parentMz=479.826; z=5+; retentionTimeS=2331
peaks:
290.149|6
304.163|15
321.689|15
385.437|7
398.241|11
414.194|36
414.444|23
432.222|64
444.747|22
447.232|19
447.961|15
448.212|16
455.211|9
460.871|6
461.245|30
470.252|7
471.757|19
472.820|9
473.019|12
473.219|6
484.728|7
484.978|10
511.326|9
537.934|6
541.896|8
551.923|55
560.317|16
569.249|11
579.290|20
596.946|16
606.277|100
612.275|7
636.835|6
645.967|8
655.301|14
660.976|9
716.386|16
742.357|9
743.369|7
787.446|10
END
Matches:
1. HRDLLHNEDRHDDYFQER, probability 90%
Modifications: none
Chemical formula: C101H147N35O34
Calculated mass: 2394.0850 Da
Backbone bonds with an ion: 6 of 17
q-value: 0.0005
From protein: Cleavage and polyadenylation specificity factor subunit 7 (Cpsf7, Q8BTV2)
Location: 438-455
Precursor neutral mass: 2394.094 Da
Order taken from the database: H1-H6, N7-E8, D9-D13, E17-R18
Assignments:
y2: 304.163
y3: 432.222
y4: 579.290
y4^2: 290.149
y5: 742.357
y10^3: 460.871
y12^3: 541.896
b13^3: 551.923
b14^3: 606.277
b15^3: 655.301

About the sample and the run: Organism(s): Mus musculus. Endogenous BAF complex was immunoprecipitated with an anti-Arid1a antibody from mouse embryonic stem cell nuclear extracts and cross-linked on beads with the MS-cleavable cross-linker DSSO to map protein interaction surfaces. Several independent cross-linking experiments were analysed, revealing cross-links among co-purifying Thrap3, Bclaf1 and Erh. Sample details: strain: mouse embryonic stem cells; material: nuclear extract; treatment: DSSO cross-linking; extract: anti-ARID1A immunoprecipitation, high-pH reversed-phase fractionated. Digestion: trypsin. Acquisition details: instrument Orbitrap Fusion Lumos, fragmentation CID.